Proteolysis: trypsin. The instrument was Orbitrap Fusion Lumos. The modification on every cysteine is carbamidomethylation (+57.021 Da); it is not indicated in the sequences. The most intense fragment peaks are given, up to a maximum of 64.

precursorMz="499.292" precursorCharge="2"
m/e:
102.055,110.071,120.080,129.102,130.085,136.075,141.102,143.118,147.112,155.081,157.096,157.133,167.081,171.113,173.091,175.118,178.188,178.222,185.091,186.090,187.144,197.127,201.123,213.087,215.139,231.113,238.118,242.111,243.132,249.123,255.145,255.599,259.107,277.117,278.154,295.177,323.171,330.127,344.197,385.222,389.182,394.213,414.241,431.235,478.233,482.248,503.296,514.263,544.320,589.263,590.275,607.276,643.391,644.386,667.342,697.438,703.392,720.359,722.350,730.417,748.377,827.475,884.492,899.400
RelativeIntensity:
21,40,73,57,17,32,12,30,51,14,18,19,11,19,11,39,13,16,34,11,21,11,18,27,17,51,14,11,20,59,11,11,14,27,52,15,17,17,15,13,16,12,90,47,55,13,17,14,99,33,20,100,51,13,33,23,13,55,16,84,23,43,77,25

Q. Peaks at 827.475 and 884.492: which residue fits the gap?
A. The difference is 57.017, which corresponds to glycine (G), residue mass 57.021.

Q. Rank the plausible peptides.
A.
#1 IGPSVLNAAR (99%)

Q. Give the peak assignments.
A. [(143.118, "a2"), (171.113, "b2"), (175.118, "y1"), (242.111, "internal-GPS"), (414.241, "y8^2"), (431.235, "y4"), (544.320, "y5"), (643.391, "y6"), (730.417, "y7"), (827.475, "y8"), (884.492, "y9")]

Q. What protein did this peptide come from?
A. Isoleucine--tRNA ligase, mitochondrial (IARS2, Q9NSE4), residues 711 to 720.